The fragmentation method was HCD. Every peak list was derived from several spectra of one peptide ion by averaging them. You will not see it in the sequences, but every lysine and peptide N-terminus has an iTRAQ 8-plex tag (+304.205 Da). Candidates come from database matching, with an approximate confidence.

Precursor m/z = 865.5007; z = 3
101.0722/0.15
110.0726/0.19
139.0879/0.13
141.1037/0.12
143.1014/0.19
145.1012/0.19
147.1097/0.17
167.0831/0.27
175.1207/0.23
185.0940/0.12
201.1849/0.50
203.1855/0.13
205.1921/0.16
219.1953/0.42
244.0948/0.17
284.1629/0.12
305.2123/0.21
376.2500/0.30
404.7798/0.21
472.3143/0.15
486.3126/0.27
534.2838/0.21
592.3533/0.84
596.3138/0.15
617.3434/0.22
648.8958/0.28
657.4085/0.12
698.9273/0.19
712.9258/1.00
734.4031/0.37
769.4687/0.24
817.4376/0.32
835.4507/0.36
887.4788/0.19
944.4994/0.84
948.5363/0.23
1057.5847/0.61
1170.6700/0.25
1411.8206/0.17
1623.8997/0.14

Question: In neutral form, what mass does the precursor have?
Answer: 2593.480 Da [(m/z − 1.00728) × 3].

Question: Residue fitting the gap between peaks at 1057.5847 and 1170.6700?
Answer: The interval measures 113.0853 and matches leucine or isoleucine (L/I), residue mass 113.0841.

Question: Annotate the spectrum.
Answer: 101.0722: immonium Q | 175.1207: y1 | 305.2123: tag ion | 376.2500: b1 | 404.7798: b2^2 | 486.3126: b3^2 | 592.3533: b5^2 | 617.3434: y7 | 648.8958: b6^2 | 712.9258: b7^2 | 769.4687: b8^2 | 887.4788: y10 | 944.4994: y11 | 1057.5847: y12 | 1170.6700: y13 | 1411.8206: y15 | 1623.8997: y17

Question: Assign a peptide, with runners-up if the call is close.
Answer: AKYPDLQIIGGNVATAAGAR
Estimated probability: 0.99

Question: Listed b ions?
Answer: b1, b2, b3, b5, b6, b7 and b8.

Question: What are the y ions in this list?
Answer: y1, y7, y10, y11, y12, y13, y15 and y17.